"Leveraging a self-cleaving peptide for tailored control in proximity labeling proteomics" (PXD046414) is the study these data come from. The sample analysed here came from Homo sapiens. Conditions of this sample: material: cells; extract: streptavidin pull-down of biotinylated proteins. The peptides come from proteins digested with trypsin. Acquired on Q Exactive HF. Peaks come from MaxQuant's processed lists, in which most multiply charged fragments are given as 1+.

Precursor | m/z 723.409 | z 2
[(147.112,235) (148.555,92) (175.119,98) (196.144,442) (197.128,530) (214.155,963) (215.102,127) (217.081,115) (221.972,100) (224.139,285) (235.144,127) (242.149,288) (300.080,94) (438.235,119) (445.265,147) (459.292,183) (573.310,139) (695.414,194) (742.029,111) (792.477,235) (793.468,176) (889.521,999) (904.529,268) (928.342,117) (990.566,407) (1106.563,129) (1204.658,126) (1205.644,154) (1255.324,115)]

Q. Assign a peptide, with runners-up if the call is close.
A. QIVDTPPHVAAGLK
Confidence: 0.99

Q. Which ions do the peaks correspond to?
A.
* 147.112 = y1
* 214.155 = a2
* 215.102 = VD internal
* 217.081 = DT internal
* 224.139 = b2-H2O
* 242.149 = b2
* 438.235 = b4-H2O
* 445.265 = y9++
* 459.292 = y5
* 573.310 = PPHVAA internal
* 695.414 = y7
* 792.477 = y8
* 889.521 = y9
* 990.566 = y10
* 1204.658 = y12

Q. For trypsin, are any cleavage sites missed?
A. No, none.

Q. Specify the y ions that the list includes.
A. y1, y5, y7, y8, y9, y10 and y12.

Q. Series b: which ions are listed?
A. b2.